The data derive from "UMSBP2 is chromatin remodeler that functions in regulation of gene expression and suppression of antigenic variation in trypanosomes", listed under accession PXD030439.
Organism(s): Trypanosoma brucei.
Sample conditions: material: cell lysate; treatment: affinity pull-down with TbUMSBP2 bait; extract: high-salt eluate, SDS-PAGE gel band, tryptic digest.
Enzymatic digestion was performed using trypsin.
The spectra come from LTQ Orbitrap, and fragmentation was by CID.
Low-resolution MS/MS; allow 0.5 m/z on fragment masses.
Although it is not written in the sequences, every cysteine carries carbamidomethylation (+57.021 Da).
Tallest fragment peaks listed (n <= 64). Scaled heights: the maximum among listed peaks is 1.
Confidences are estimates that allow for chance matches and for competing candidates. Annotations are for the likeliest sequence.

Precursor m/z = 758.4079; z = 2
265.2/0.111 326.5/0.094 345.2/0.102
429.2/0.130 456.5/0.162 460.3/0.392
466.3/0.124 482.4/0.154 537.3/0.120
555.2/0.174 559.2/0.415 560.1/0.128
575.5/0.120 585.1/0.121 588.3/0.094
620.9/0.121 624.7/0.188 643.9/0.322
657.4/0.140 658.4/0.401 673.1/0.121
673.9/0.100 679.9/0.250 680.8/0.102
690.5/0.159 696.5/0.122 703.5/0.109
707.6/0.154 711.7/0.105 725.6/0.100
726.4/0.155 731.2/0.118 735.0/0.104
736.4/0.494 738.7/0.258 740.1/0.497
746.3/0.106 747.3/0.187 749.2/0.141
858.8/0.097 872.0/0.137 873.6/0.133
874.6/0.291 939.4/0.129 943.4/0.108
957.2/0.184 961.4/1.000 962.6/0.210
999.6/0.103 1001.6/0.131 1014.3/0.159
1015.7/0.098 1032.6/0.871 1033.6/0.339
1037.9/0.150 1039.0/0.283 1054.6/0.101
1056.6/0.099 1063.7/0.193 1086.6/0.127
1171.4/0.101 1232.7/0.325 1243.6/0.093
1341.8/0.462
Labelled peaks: 345.2 (y_3+); 460.3 (y_4+); 466.3 (b_5-H2O+); 537.3 (b_6-H2O+); 555.2 (b_6+); 559.2 (y_5+); 560.1 (y_5+ 13C); 658.4 (y_6+); 874.6 (y_8+); 939.4 (b_10-H2O+); 961.4 (y_9+); 962.6 (y_9+ 13C); 1032.6 (y_10+); 1033.6 (y_10+ 13C); 1056.6 (b_11+); 1171.4 (b_12+); 1232.7 (y_12+); 1341.8 (b_14+)
Leading candidate: SPVSLASDTVVDAVR (0.99)
Chemical formula: C64H110N18O24
Calculated monoisotopic mass: 1514.7940 Da
Precursor error: +4.8 ppm
Cleavages seen: 9 of 14
Protein match: Uncharacterized protein (Tb11.01.0240, Q384I8)
Residues: 320-334
Protein's organism: Trypanosoma brucei
Residues whose order the peaks leave open: S1-V3, S4-L5, D8-T9, A13-V14